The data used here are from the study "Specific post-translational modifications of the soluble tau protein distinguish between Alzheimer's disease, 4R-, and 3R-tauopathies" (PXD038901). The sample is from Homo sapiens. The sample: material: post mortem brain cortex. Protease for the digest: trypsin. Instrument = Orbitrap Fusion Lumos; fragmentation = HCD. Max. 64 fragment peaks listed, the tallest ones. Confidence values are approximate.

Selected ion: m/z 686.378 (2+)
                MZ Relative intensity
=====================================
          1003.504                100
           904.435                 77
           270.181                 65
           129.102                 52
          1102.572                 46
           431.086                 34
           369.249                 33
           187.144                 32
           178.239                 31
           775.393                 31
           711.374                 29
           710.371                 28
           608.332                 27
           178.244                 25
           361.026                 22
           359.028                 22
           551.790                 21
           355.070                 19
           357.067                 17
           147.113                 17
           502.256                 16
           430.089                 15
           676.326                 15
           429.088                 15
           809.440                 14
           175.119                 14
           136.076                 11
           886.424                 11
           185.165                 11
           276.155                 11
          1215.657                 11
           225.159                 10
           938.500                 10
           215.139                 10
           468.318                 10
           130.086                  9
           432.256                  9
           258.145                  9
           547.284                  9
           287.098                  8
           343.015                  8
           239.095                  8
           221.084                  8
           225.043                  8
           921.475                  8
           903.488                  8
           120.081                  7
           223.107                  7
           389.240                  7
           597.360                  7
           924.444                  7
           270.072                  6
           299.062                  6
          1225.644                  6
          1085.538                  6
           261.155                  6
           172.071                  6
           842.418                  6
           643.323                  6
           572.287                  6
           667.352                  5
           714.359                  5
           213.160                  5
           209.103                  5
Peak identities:
129.102  a2
130.086  y1-NH3
147.113  y1
185.165  internal-VI-CO
213.160  internal-VI
258.145  y2-H2O
270.181  b3
276.155  y2
369.249  b4
432.256  y3
468.318  b5
502.256  y8 2+
547.284  y4
551.790  y9 2+
597.360  b6
608.332  y10 2+
676.326  y5
775.393  y6
886.424  y7-H2O
904.435  y7
1003.504  y8
1085.538  y9-NH3
1102.572  y9
1215.657  y10
1225.644  b11
Sequence: GVIVVEVEDREK
How sure: 0.99
Also possible: none found
Intensity explained: 55%
Backbone bonds with an ion: 10 of 11
Protein match: Translational activator of cytochrome c oxidase 1 (TACO1, Q9BSH4)
Protein positions: 187-198